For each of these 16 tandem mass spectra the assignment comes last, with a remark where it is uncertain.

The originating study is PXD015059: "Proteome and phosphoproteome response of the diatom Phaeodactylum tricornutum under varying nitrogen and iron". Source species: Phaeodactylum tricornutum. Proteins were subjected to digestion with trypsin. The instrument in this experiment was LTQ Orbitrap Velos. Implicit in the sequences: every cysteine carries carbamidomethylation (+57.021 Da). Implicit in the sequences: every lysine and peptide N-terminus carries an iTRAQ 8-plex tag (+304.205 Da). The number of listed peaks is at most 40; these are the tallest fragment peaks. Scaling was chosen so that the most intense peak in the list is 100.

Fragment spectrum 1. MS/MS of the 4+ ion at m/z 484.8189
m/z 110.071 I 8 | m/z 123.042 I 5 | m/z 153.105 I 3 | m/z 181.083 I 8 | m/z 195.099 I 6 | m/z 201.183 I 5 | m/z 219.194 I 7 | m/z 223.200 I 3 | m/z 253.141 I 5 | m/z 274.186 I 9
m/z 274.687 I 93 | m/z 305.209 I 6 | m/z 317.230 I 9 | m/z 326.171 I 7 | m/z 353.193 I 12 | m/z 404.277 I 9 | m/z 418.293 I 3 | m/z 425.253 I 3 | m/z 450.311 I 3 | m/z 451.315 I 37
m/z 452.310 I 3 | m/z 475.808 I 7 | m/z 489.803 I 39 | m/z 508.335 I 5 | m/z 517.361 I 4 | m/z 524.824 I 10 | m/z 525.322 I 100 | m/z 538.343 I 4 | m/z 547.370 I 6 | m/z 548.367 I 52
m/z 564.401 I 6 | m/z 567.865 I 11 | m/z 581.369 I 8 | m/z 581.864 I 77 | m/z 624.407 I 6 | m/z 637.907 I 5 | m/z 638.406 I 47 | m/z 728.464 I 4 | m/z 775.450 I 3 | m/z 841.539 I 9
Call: VLPNIHAILLPK (confidence 99%)
What each peak is: 451.315 is y1; 548.367 is y2; 274.687 is y2++; 404.277 is b1; 517.361 is b2; 728.464 is b4; 841.539 is b5; 489.803 is b6++; 525.322 is b7++; 581.864 is b8++; 638.406 is b9++; 110.071 is imm(H); 305.209 is whole tag

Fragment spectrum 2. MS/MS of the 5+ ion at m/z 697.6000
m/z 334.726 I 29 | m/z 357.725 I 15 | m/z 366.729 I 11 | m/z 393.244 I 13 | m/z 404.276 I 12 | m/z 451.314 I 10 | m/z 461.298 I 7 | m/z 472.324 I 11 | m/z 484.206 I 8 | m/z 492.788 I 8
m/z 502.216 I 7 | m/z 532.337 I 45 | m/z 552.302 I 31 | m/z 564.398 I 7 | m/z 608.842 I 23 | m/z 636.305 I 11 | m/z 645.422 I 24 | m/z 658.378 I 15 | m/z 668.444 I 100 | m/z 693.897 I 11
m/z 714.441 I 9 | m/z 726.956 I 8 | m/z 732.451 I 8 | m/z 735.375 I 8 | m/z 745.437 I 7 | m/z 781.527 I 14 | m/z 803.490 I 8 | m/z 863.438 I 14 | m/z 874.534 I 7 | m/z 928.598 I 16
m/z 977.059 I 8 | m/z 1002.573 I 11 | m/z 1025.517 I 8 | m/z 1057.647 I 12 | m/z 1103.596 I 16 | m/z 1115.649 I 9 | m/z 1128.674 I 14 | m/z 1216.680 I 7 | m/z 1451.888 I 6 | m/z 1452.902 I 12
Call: VGAISAANDLVAAAPSDTTPILAEFLPVIIAR isolated at M+3 (confidence 99%)
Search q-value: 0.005
What each peak is: 472.324 is y4; 668.444 is y6; 334.726 is y6++; 781.527 is y7; 928.598 is y8; 1057.647 is y9; 1128.674 is y10; 1451.888 is y13; 977.059 is y18++; 404.276 is b1; 461.298 is b2; 532.337 is b3; 645.422 is b4; 732.451 is b5; 803.490 is b6; 874.534 is b7; 1103.596 is b9; 1216.680 is b10; 714.441 is b5-H2O; 502.216 is int(PSDTT); 1452.902 is y13 isotope

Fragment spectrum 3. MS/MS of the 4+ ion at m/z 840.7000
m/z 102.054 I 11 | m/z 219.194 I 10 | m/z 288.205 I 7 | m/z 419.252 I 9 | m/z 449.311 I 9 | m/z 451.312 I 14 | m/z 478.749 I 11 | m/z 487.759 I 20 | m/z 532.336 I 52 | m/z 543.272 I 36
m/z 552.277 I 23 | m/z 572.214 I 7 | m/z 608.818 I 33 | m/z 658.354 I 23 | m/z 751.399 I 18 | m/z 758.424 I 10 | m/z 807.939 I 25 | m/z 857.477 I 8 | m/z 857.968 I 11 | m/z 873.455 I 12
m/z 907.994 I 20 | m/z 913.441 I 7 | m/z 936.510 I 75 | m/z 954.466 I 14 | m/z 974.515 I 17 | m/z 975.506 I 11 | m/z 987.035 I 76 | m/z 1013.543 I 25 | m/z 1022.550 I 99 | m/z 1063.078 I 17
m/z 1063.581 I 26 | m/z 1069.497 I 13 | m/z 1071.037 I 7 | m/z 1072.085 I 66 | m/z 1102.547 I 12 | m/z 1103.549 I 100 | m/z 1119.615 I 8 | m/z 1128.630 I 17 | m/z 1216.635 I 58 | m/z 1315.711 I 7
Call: NLPEDTEIVATGTVLKDFNFEELR isolated at M+1 (confidence 99%)
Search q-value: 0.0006
What each peak is: 288.205 is y2; 954.466 is y7; 1069.497 is y8; 751.399 is y9++; 807.939 is y10++; 857.477 is y11++; 907.994 is y12++; 936.510 is y13++; 987.035 is y14++; 658.354 is y14+++; 1022.550 is y15++; 1072.085 is y16++; 1128.630 is y17++; 419.252 is b1; 532.336 is b2; 758.424 is b4; 873.455 is b5; 974.515 is b6; 1103.549 is b7; 1216.635 is b8; 1315.711 is b9; 1013.543 is y15-H2O++; 1063.078 is y16-H2O++; 1063.581 is y16-NH3++; 1119.615 is y17-H2O++; 572.214 is int(PEDTE); 102.054 is imm(E)

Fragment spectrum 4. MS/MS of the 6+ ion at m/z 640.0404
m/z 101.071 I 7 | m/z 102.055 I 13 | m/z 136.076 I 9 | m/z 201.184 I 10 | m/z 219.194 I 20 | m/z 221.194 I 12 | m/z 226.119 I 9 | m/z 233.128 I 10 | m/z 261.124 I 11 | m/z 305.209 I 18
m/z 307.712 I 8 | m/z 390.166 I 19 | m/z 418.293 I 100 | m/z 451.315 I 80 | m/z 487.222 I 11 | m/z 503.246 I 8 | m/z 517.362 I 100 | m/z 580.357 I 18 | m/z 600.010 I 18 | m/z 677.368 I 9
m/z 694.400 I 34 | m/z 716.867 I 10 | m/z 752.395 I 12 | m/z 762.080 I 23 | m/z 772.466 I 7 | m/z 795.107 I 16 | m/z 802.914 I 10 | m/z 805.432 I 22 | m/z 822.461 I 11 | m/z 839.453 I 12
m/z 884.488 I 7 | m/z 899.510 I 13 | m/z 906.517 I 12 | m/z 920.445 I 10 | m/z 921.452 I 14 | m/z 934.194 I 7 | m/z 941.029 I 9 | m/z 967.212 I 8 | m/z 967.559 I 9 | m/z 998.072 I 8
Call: LVPYEIISDKDKPM(+15.99)IEVIQNEK isolated at M+1 (confidence 85%)
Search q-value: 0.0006
What each peak is: 451.315 is y1; 580.357 is y2; 694.400 is y3; 822.461 is y4; 418.293 is b1; 517.362 is b2; 906.517 is b5; 934.194 is b16+++; 967.212 is b17+++; 677.368 is y3-NH3; 805.432 is y4-NH3; 752.395 is y10-NH3++; 233.128 is int(PY-CO); 261.124 is int(PY); 390.166 is int(PYE); 487.222 is int(PM(+15.99)IE); 503.246 is int(PYEI); 101.071 is imm(Q); 102.055 is imm(E); 136.076 is imm(Y); 305.209 is whole tag

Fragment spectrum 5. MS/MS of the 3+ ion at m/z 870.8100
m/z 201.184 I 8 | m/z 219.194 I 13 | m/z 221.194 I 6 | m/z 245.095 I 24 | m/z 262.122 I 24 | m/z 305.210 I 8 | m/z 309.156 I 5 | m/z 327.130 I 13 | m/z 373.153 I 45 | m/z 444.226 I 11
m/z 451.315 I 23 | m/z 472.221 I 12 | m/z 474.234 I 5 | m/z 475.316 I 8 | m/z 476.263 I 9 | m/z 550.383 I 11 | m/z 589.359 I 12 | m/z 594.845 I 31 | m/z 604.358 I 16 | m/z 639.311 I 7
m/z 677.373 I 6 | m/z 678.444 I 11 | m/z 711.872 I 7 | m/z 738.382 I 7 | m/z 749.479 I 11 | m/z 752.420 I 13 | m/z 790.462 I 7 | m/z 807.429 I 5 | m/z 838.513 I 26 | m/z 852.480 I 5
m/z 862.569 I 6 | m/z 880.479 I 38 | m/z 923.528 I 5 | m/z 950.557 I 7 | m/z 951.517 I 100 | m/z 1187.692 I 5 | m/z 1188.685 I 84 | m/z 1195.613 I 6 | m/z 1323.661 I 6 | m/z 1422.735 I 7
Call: GINYQAPM(+15.99)QVPGGDLAQVK (confidence 90%) / GINYQAP(+15.99)MQVPGGDLAQVK (confidence 10%)
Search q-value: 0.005
What each peak is (top candidate): 451.315 is y1; 550.383 is y2; 678.444 is y3; 749.479 is y4; 862.569 is y5; 1188.685 is y9; 594.845 is y9++; 475.316 is b2; 589.359 is b3; 752.420 is b4; 880.479 is b5; 951.517 is b6; 1195.613 is b8; 1323.661 is b9; 1422.735 is b10; 852.480 is a5; 245.095 is int(PM(+15.99)); 327.130 is int(PGGD); 373.153 is int(PM(+15.99)Q); 472.221 is int(PM(+15.99)QV); 305.210 is whole tag

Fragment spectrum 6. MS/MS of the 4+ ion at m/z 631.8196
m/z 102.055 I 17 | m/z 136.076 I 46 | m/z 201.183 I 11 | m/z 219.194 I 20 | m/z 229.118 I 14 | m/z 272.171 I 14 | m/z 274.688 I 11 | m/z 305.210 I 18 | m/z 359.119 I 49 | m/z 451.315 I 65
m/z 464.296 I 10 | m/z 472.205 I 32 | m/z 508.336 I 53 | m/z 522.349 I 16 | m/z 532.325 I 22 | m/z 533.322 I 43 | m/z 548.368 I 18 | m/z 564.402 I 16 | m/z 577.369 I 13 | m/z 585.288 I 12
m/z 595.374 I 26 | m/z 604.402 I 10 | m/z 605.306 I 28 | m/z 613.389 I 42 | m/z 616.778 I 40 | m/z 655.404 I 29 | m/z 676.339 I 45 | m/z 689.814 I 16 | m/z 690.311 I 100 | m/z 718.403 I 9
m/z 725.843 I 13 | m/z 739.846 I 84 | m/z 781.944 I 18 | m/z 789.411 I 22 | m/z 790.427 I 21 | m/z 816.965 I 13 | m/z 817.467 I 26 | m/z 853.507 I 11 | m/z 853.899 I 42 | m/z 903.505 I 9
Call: N(+0.98)SHQM(+15.99)SPEFVVEYFGK (confidence 50%) / NSHQ(+0.98)M(+15.99)SPEFVVEYFGK (confidence 35%)
What each peak is (top candidate): 451.315 is y1; 508.336 is y2; 655.404 is y3; 616.778 is b8++; 690.311 is b9++; 739.846 is b10++; 853.899 is b12++; 229.118 is int(VE); 102.055 is imm(E); 136.076 is imm(Y); 305.210 is whole tag

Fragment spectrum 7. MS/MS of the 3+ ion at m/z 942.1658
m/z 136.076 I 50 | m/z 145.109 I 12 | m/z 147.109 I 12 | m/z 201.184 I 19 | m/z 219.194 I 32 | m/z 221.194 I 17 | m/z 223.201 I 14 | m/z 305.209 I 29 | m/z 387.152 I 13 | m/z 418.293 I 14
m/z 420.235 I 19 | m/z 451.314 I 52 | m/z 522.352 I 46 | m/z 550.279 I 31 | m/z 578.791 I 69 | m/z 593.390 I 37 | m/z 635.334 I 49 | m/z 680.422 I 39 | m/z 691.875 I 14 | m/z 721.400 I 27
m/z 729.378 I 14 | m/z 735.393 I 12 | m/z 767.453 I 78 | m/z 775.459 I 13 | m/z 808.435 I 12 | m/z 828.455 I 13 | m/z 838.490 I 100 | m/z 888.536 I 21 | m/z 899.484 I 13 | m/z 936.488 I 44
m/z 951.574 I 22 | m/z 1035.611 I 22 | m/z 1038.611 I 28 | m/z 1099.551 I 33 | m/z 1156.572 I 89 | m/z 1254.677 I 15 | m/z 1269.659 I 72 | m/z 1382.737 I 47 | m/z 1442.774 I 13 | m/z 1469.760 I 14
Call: N(+0.98)STLSQYGILSTSESIASSAAK (confidence 98%)
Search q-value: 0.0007
What each peak is: 451.314 is y1; 522.352 is y2; 593.390 is y3; 680.422 is y4; 767.453 is y5; 838.490 is y6; 951.574 is y7; 1038.611 is y8; 1254.677 is y10; 420.235 is b1; 721.400 is b4; 808.435 is b5; 936.488 is b6; 1099.551 is b7; 1156.572 is b8; 1269.659 is b9; 1382.737 is b10; 1469.760 is b11; 136.076 is imm(Y); 305.209 is whole tag

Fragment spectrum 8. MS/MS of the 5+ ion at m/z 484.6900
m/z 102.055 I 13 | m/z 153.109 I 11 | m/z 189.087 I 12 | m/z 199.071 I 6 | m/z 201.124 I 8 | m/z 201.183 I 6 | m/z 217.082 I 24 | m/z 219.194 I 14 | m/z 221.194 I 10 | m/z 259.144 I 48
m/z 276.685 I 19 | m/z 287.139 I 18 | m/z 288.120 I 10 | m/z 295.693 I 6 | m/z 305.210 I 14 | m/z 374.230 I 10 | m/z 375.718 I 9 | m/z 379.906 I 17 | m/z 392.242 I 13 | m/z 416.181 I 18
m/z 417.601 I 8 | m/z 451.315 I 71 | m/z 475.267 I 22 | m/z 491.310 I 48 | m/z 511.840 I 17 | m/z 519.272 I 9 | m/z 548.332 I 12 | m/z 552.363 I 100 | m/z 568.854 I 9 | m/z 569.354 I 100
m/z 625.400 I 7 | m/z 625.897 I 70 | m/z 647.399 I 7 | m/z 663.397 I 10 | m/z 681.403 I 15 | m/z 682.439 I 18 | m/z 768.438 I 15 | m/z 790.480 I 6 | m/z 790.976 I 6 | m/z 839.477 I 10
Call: SVVKDLISEASETK isolated at M+1 (confidence 99%)
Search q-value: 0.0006
What each peak is: 451.315 is y1; 552.363 is y2; 276.685 is y2++; 681.403 is y3; 768.438 is y4; 839.477 is y5; 392.242 is b1; 491.310 is b2; 511.840 is b4++; 569.354 is b5++; 625.897 is b6++; 682.439 is b7++; 790.480 is b9++; 663.397 is y3-H2O; 375.718 is y4-H2O++; 519.272 is y7-H2O++; 189.087 is int(SE-CO); 199.071 is int(SE-H2O); 201.124 is int(IS); 217.082 is int(SE); 288.120 is int(SEA); 548.332 is int(KD); 647.399 is int(VKD); 102.055 is imm(E); 305.210 is whole tag; 790.976 is b9++ isotope

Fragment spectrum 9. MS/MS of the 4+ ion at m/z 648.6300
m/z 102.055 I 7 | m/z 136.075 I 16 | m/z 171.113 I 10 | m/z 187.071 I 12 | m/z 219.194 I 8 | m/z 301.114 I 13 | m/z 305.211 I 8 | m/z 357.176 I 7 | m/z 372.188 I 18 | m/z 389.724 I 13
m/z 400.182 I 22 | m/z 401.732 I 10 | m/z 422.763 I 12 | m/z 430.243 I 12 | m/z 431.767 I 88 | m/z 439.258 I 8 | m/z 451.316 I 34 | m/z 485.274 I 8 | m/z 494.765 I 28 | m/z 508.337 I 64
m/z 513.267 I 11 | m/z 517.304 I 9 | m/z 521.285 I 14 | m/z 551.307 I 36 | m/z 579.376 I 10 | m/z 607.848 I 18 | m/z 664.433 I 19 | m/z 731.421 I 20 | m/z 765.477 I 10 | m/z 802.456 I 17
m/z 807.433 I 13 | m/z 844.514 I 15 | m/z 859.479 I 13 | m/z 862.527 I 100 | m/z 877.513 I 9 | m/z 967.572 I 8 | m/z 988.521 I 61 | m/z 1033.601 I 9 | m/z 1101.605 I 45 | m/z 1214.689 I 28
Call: DTPLAGELLIGADGVPTGVGK isolated at M+3 (confidence 99%)
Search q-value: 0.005
What each peak is: 451.316 is y1; 508.337 is y2; 664.433 is y4; 765.477 is y5; 862.527 is y6; 431.767 is y6++; 521.285 is b2; 731.421 is b4; 802.456 is b5; 859.479 is b6; 988.521 is b7; 1101.605 is b8; 1214.689 is b9; 844.514 is y6-H2O; 422.763 is y6-H2O++; 171.113 is int(IG); 187.071 is int(GE); 301.114 is int(GADG); 357.176 is int(IGAD); 102.055 is imm(E); 305.211 is whole tag

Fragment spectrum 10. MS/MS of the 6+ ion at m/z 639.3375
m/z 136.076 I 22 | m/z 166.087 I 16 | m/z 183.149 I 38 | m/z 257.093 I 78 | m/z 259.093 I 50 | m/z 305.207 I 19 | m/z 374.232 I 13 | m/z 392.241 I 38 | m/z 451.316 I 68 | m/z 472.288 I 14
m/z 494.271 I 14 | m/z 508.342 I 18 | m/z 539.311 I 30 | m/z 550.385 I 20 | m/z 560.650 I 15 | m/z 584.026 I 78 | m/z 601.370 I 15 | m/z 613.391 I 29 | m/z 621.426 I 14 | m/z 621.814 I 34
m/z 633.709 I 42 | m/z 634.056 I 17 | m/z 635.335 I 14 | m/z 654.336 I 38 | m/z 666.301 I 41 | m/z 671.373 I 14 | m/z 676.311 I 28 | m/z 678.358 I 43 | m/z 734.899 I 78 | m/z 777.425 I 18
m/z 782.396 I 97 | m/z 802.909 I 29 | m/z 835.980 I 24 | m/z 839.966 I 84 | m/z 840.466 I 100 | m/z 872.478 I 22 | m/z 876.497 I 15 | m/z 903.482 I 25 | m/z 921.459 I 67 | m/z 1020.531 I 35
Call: SFDQISNAVAHIASTGTM(+15.99)PIILGGDHSIGFPTVR isolated at M+1 (confidence 70%) / SFDQISN(+0.98)AVAHIASTGTM(+15.99)PIILGGDHSIGFPTVR (confidence 15%)
What each peak is (top candidate): 472.288 is y4; 876.497 is y8; 621.814 is y12++; 678.358 is y13++; 734.899 is y14++; 839.966 is y16++; 392.241 is b1; 539.311 is b2; 654.336 is b3; 782.396 is b4; 840.466 is y16++ isotope

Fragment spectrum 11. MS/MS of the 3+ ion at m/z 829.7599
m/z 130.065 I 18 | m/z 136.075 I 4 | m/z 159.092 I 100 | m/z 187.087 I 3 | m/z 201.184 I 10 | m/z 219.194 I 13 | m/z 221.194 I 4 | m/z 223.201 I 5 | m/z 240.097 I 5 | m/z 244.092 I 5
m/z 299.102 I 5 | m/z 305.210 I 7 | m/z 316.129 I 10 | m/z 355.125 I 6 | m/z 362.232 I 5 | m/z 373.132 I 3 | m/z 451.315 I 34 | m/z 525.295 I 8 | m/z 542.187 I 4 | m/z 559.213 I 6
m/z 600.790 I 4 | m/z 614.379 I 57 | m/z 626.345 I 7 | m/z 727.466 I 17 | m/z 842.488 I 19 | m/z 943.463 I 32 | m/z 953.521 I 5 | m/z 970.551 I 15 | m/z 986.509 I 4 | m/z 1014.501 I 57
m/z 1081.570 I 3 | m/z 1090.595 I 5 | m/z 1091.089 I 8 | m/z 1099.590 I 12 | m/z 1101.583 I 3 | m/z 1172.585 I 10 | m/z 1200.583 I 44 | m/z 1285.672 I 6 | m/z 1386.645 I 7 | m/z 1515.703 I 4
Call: GYTTTDAWWEQDIYK isolated at M+2 (confidence 99%)
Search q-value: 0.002
What each peak is: 451.315 is y1; 614.379 is y2; 727.466 is y3; 842.488 is y4; 970.551 is y5; 1099.590 is y6; 1285.672 is y7; 362.232 is b1; 525.295 is b2; 626.345 is b3; 943.463 is b6; 1014.501 is b7; 1200.583 is b8; 1386.645 is b9; 1515.703 is b10; 953.521 is y5-NH3; 1081.570 is y6-H2O; 986.509 is a7; 1172.585 is a8; 244.092 is int(QD); 316.129 is int(WE); 355.125 is int(EQD-H2O); 373.132 is int(EQD); 559.213 is int(WEQD); 136.075 is imm(Y); 159.092 is imm(W); 305.210 is whole tag

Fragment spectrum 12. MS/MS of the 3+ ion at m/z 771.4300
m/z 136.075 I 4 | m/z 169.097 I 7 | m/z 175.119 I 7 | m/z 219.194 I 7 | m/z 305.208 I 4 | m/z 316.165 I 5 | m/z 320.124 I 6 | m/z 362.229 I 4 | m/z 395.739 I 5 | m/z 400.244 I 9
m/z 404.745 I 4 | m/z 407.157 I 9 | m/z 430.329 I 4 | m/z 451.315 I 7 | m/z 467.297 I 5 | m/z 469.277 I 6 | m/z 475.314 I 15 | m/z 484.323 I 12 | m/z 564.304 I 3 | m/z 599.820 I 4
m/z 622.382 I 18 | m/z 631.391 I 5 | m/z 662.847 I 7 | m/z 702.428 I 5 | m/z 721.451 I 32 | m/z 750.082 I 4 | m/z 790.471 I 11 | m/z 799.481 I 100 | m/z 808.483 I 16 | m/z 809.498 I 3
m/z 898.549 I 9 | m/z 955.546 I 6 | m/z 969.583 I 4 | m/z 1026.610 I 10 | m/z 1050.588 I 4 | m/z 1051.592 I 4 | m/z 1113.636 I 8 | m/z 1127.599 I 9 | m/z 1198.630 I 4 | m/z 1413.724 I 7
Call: GIFVSFGN(+0.98)ASGAVPAFPVLR isolated at M+1 (confidence 90%)
What each peak is: 175.119 is y1; 484.323 is y4; 631.391 is y5; 702.428 is y6; 799.481 is y7; 400.244 is y7++; 898.549 is y8; 969.583 is y9; 1026.610 is y10; 1113.636 is y11; 362.229 is b1; 475.314 is b2; 622.382 is b3; 721.451 is b4; 808.483 is b5; 955.546 is b6; 1127.599 is b8; 1198.630 is b9; 1413.724 is b12; 467.297 is y4-NH3; 790.471 is b5-H2O; 169.097 is int(PA); 316.165 is int(PAF); 320.124 is int(FGN(+0.98)); 407.157 is int(SFGN(+0.98))

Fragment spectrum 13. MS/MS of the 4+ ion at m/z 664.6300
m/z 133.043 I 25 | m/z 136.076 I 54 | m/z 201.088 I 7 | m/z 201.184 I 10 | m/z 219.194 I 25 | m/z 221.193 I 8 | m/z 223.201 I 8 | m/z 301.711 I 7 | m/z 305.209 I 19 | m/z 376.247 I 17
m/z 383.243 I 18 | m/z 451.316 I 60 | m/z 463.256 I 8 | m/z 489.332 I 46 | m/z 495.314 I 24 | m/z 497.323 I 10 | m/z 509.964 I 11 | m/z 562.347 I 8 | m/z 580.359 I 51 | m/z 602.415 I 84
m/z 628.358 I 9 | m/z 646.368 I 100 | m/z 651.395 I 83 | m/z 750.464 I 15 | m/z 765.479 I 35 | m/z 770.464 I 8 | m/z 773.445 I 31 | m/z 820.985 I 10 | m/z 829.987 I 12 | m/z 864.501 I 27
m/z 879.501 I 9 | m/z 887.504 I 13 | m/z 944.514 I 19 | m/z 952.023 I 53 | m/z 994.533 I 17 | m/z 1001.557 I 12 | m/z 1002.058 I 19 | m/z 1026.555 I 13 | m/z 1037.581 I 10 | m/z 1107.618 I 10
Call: ALLYCSTKLDEVAEK isolated at M+3 (confidence 99%)
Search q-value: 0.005
What each peak is: 451.316 is y1; 580.359 is y2; 651.395 is y3; 750.464 is y4; 879.501 is y5; 994.533 is y6; 1107.618 is y7; 770.464 is y8++; 820.985 is y9++; 864.501 is y10++; 944.514 is y11++; 376.247 is b1; 489.332 is b2; 602.415 is b3; 765.479 is b4; 773.445 is b8++; 829.987 is b9++; 887.504 is b10++; 952.023 is b11++; 1001.557 is b12++; 562.347 is y2-H2O; 201.088 is int(AE); 133.043 is imm(C(cam)); 136.076 is imm(Y); 305.209 is whole tag; 1002.058 is b12++ isotope

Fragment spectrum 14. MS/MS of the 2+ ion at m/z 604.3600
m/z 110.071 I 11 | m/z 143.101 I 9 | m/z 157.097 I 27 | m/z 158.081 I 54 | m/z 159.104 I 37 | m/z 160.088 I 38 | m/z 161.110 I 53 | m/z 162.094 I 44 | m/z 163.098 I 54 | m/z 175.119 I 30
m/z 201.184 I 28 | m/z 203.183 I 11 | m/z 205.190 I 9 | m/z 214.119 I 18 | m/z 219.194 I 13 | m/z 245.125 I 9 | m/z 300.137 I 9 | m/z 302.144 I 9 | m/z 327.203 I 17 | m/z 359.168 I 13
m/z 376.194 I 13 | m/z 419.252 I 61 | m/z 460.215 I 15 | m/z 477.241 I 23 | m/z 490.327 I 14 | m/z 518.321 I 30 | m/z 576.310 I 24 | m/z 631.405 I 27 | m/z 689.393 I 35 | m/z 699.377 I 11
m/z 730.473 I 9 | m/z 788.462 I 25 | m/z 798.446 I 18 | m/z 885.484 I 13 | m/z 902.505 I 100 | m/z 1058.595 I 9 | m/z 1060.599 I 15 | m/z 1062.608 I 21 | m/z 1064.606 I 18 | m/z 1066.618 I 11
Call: NVLVTGGSR isolated at M+1 (confidence 99%)
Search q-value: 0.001
What each peak is: 175.119 is y1; 376.194 is y4; 477.241 is y5; 576.310 is y6; 689.393 is y7; 788.462 is y8; 419.252 is b1; 518.321 is b2; 631.405 is b3; 730.473 is b4; 245.125 is y2-NH3; 302.144 is y3-NH3; 359.168 is y4-NH3; 460.215 is y5-NH3; 490.327 is a2

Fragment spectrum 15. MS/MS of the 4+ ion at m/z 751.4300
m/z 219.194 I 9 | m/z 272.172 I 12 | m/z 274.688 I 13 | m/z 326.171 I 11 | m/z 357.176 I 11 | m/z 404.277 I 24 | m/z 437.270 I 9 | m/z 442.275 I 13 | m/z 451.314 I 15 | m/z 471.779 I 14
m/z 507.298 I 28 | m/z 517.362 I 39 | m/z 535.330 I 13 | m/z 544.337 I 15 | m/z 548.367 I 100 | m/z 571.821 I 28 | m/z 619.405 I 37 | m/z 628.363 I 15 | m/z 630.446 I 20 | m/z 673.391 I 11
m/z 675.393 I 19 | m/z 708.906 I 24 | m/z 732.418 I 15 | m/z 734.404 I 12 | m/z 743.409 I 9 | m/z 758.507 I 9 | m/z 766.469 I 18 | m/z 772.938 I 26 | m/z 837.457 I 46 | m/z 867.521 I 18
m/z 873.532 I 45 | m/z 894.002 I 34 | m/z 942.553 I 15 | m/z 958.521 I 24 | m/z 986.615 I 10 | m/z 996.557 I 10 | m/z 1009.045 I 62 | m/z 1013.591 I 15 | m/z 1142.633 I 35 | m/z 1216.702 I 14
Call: VILQDITELEQANLQ(+0.98)KDGIPR (confidence 65%) / VILQDITELEQAN(+0.98)LQKDGIPR (confidence 30%)
What each peak is (top candidate): 272.172 is y2; 442.275 is y4; 673.391 is y9++; 708.906 is y10++; 772.938 is y11++; 837.457 is y12++; 894.002 is y13++; 958.521 is y14++; 1009.045 is y15++; 404.277 is b1; 517.362 is b2; 630.446 is b3; 758.507 is b4; 873.532 is b5; 986.615 is b6; 1216.702 is b8; 357.176 is int(LQD)

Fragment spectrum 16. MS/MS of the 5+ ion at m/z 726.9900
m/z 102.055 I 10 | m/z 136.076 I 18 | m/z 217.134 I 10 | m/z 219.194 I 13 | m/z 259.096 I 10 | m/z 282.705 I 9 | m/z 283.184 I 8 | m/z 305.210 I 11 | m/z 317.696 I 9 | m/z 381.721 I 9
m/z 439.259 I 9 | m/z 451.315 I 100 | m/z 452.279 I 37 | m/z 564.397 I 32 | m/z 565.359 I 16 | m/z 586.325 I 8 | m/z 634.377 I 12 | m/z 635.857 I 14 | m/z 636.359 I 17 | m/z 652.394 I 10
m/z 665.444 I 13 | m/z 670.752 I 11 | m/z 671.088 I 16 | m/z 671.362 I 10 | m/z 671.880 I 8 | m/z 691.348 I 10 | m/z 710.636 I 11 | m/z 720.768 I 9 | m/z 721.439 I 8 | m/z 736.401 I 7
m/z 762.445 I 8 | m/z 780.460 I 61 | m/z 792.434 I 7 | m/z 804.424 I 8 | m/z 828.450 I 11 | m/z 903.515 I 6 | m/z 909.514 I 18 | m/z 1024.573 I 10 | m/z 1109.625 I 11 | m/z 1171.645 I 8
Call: FLSQPFFVAEIFTGSPGEYVSLEDTIK isolated at M+1 (confidence 90%)
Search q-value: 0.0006
What each peak is: 451.315 is y1; 564.397 is y2; 282.705 is y2++; 665.444 is y3; 909.514 is y5; 1109.625 is y7; 452.279 is b1; 565.359 is b2; 652.394 is b3; 780.460 is b4; 1024.573 is b6; 1171.645 is b7; 634.377 is b3-H2O; 762.445 is b4-H2O; 102.055 is imm(E); 136.076 is imm(Y); 305.210 is whole tag